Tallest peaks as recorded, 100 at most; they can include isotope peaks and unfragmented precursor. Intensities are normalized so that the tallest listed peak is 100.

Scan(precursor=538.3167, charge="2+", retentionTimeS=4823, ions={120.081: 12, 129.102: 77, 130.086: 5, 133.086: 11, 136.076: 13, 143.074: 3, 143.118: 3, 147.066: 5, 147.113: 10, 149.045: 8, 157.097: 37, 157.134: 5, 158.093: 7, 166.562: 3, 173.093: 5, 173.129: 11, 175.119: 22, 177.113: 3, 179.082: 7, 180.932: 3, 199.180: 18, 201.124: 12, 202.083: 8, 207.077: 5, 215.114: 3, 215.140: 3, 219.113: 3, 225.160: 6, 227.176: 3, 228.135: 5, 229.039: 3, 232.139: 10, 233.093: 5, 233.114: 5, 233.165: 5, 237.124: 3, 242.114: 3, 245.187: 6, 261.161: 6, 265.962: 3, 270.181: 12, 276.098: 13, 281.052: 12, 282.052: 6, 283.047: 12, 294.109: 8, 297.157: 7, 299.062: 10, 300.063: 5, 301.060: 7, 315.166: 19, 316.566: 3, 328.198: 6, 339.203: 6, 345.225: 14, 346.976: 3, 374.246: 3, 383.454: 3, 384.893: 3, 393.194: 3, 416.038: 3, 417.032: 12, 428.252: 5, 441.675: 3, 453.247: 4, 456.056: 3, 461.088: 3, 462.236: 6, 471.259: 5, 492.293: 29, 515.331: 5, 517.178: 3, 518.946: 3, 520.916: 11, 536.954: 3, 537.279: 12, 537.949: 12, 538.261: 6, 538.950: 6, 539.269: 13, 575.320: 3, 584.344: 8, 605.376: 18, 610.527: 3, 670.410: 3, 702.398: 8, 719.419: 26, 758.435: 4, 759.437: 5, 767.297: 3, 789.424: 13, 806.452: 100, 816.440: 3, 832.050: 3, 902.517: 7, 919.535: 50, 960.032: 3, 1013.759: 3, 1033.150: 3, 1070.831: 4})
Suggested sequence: [+43.0058]-IISNLFLGR
Probability correct: 99%
Modified residues: carbamylation on the N-terminus
Formula: C49H82N14O13
Monoisotopic mass: 1074.6186 Da
Bond coverage: 8 of 8
Protein: Unconventional myosin-XVIIIa (MYO18A, Q92614)
Protein positions: 969-977
Species: Homo sapiens
Precursor neutral mass: 1074.619 Da
Order taken from the database: none
What each peak is: immonium F 120.081, a(1) 129.102, b(1) 157.097, y(1)-NH3 158.093, internal IS-CO 173.129, y(1) 175.119, internal IS 201.124, internal SN 202.083, y(2)-NH3 215.114, internal NL 228.135, y(2) 232.139, internal LF-CO 233.165, internal LF 261.161, b(2) 270.181, internal ISN-H2O 297.157, internal ISN 315.166, y(3)-NH3 328.198, b(3)-H2O 339.203, y(3) 345.225, internal LFL 374.246, internal ISNL 428.252, b(4)-H2O 453.247, internal SNLF 462.236, b(4) 471.259, y(4) 492.293, b(5) 584.344, y(5) 605.376, y(6)-NH3 702.398, y(6) 719.419, y(7)-NH3 789.424, y(7) 806.452, y(8)-NH3 902.517, y(8) 919.535

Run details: Source species: Homo sapiens. Conditions of this sample: clinical group: histologically normal; time: adult; material: monocytes; extract: basic reversed-phase peptide fractionation; method: basic reversed-phase fractionation, LTQ Orbitrap Elite; fraction: 07. Digestion was done with trypsin. The fragmentation method was HCD.